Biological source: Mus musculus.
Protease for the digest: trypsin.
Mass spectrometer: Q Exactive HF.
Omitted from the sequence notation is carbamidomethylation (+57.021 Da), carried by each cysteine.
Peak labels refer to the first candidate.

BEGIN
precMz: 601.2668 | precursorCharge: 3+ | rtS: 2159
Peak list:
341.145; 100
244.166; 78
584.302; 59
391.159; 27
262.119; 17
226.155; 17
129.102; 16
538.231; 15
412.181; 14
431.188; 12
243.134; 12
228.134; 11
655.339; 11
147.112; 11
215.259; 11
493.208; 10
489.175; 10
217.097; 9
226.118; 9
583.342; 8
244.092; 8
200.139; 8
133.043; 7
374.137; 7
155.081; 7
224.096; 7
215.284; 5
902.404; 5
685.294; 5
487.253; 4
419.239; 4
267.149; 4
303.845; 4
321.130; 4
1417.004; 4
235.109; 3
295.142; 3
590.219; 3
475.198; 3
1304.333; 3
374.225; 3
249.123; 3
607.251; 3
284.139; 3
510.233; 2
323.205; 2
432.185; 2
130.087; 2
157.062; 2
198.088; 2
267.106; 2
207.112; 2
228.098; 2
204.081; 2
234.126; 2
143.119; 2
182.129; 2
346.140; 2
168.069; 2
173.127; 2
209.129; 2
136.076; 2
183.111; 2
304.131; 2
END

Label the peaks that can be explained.
  129.102 y(1)-18
  130.087 y(1)-17
  133.043 imm. C(cam)
  147.112 y(1)
  155.081 internal PG
  207.112 internal FS-28
  217.097 internal FS-18
  226.118 internal APG
  226.155 y(2)-18
  234.126 a(2)
  235.109 internal FS
  244.092 internal NE
  244.166 y(2)
  262.119 b(2)
  267.149 internal FF-28
  284.139 y(6)-17(2+)
  295.142 internal FF
  341.145 internal PGAD
  374.137 b(3)-17
  391.159 b(3)
  487.253 y(5)
  510.233 a(4)
  538.231 b(4)
  584.302 y(6)
  655.339 y(7)
  685.294 b(5)
  902.404 y(9)

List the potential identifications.
1. FNEFFSQSCAPGADPK - very high

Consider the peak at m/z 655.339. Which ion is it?
Peak m/z 655.339 -> y(7): the last 7 residues (APGADPK), charge 1+.

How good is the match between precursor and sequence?
Calculation gives m/z 601.2665, hence an error of +0.5 ppm.